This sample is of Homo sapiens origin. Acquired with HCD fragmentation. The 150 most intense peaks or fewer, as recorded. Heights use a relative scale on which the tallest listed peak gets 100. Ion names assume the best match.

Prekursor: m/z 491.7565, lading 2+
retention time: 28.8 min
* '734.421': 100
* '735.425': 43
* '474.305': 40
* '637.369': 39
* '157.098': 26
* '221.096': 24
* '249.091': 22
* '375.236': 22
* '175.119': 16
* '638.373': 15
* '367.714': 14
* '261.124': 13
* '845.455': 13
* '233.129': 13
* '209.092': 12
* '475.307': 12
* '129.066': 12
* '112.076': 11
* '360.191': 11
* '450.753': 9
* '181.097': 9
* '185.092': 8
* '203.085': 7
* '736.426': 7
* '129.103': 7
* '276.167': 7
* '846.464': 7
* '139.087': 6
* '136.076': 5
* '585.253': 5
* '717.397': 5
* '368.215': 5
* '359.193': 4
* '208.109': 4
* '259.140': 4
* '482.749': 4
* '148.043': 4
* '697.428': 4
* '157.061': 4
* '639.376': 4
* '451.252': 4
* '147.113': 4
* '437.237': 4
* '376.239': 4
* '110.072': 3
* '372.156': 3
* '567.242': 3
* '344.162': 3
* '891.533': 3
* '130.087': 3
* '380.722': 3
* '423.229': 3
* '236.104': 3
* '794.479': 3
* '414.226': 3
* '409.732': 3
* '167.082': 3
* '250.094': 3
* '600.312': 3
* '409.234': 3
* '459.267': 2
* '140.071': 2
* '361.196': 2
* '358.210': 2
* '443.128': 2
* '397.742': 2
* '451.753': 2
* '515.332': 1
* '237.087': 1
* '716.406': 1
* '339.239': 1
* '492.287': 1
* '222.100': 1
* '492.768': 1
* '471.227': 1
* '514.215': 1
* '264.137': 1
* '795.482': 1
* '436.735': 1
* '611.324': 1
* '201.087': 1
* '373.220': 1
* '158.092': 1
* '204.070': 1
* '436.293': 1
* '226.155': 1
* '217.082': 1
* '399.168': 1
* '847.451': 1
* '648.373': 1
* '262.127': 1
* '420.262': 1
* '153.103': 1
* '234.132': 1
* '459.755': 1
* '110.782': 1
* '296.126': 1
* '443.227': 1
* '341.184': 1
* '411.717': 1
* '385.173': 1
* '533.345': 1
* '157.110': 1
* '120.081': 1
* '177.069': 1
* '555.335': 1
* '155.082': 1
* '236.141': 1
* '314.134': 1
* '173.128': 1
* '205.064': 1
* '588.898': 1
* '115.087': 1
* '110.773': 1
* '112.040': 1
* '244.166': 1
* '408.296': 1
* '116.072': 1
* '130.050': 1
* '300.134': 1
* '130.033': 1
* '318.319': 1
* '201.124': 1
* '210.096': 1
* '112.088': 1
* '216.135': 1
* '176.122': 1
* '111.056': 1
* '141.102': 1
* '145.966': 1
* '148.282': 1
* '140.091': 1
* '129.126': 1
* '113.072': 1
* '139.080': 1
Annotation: y1 at 175.119, y2 at 276.167, y3 at 375.236, y4 at 474.305, y5 at 637.369, y6 at 734.421, y6++ at 367.714, b2 at 249.091, y1-H2O at 157.110, y1-NH3 at 158.092, y2-NH3 at 259.140, y3-NH3 at 358.210, y6-H2O at 716.406, y6-NH3 at 717.397, y7-H2O++ at 409.234, a2 at 221.096, prec-CH4SO++ at 459.755, prec-H2O++ at 482.749, int(VT-CO) at 173.128, int(VT) at 201.124, int(PY-CO) at 233.129, int(PY) at 261.124, int(PYV) at 360.191, immonium R-NH3 at 112.088, immonium Y at 136.076, y1 M+1 at 176.122, a2 M+1 at 222.100, int(PY-CO) M+1 at 234.132, b2 M+1 at 250.094, int(PY) M+1 at 262.127, int(PYV) M+1 at 361.196, y6++ M+1 at 368.215, y3 M+1 at 376.239, y4 M+1 at 475.307, y5 M+1 at 638.373, y5 M+2 at 639.376, y6 M+1 at 735.425, y6 M+2 at 736.426
Hits:
* M[Oxidation]TPYVVTR, probability 99%
Modifications: oxidation on M1
Molecular formula: C43H71N11O13S
Error: +3.1 ppm
Precursor neutral mass: 981.498 Da
Looks chimeric with: PSEAEAPPPKIPDK/3 at m/z 492.60, with y1 at 147.113, b2 at 185.092, b3 at 314.134, y3 at 359.193, b4 at 385.173, b5 at 514.215, b6 at 585.253, y6 at 697.428, y7 at 794.479, y8 at 891.533